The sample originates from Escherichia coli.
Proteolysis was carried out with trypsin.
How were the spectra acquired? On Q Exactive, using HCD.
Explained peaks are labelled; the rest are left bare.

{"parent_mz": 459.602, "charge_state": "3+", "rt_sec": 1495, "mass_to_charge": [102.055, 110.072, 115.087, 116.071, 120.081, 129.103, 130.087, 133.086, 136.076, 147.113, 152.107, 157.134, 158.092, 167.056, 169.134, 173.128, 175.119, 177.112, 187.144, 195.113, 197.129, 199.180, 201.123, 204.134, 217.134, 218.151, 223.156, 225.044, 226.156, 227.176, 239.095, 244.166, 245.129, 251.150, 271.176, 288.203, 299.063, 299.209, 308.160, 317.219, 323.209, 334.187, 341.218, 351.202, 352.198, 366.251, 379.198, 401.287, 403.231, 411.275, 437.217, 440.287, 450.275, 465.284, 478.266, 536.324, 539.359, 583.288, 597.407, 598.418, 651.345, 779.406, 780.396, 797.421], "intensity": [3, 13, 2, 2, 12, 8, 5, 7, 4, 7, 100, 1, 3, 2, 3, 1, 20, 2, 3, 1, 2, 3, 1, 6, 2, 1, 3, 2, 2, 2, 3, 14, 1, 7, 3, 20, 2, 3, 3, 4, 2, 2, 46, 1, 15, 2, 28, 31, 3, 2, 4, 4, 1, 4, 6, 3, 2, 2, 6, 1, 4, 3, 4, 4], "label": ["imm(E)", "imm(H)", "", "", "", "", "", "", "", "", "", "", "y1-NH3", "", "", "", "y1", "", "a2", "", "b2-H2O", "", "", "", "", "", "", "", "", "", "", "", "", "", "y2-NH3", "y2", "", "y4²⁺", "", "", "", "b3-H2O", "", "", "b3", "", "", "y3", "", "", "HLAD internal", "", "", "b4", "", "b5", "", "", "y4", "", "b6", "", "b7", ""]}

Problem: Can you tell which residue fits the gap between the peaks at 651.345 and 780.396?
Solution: Observed 129.051, residue mass 129.043, matched to glutamate (E).

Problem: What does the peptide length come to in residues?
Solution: It has 11 residues.

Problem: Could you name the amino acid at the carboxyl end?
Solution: Arginine, symbol R.

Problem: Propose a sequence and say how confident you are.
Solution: TLHLADEK[+68.0262]LIR (confidence 99%)

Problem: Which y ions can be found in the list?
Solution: y1, y2, y3 and y4.

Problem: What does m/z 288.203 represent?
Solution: The peak at m/z 288.203 is the ion y2, which here means the last 2 residues (IR), charge 1+.

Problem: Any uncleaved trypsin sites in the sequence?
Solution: None were missed.